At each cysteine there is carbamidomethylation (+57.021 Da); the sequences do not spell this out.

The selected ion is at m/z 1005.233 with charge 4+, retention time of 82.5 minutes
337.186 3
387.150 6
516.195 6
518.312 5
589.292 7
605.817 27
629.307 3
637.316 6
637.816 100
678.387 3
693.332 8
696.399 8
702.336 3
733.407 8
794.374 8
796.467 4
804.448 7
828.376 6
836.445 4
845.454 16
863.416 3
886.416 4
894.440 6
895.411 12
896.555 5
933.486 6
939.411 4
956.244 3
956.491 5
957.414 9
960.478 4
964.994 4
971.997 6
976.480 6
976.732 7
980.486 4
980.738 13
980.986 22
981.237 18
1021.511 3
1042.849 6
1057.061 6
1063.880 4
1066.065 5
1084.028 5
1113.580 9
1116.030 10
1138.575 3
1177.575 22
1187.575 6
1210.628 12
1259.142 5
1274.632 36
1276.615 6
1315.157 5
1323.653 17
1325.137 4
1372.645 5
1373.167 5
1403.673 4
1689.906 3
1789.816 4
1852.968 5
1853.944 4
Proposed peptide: NS[Phospho]PVTK[Label:2H(4)]T[Phospho]PPR[Label:13C(6)]DLPTIPGVTSPSSDEPPM[Oxidation]EASQSHLR[Label:13C(6)]
Probability: 55%
Runners-up: NS[Phospho]PVT[Phospho]K[Label:2H(4)]TPPR[Label:13C(6)]DLPTIPGVTSPSSDEPPM[Oxidation]EASQSHLR[Label:13C(6)] (confidence 30%)
Too few site-determining ions to place the modification firmly.
Precursor neutral mass: 4016.903 Da
Assigned peaks, taking the likeliest candidate:
637.816: y11++
1274.632: y11
605.817: y11-CH4SO++
980.986: precursor-H3PO4++++ iso1
1177.575: y10
981.237: precursor-H3PO4++++ iso2
1323.653: b25-H3PO4++
845.454: b15-H3PO4++
980.738: precursor-H3PO4++++
1210.628: y11-CH4SO
895.411: y16++
1116.030: y21++
1113.580: y10-CH4SO
794.374: b7-H3PO4
733.407: y6
693.332: b6-H2O
804.448: y7
589.292: y10++
1042.849: y29+++
894.440: b15++
387.150: int PSSD
516.195: int PSSDE
933.486: y8
1259.142: b24-H3PO4++
518.312: y4
1066.065: b20-H3PO4++
1084.028: y21-CH4SO++
1372.645: b25++
1789.816: y16
886.416: y16-H2O++
1403.673: y12
1689.906: b15-H3PO4
702.336: y12++
863.416: y16-CH4SO++
629.307: y11-NH3++

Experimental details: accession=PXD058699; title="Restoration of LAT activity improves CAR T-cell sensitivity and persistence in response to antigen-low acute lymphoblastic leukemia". Sampled organism(s): Homo sapiens. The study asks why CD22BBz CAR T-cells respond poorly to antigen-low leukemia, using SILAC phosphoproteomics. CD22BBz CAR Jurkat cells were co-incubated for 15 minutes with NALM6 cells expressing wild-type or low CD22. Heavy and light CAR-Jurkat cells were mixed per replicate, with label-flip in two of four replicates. Experimental condition: strain: Jurkat (CD22BBz CAR clone) co-incubated with NALM6; material: cells; time: 15 min co-incubation; extract: phosphopeptides (TiO2 and Fe-NTA enrichment); fraction: high pH fraction 5. Proteins were proteolysed with trypsin. The peptide ions were fragmented by HCD; the mass spectrometer was Q Exactive HF-X.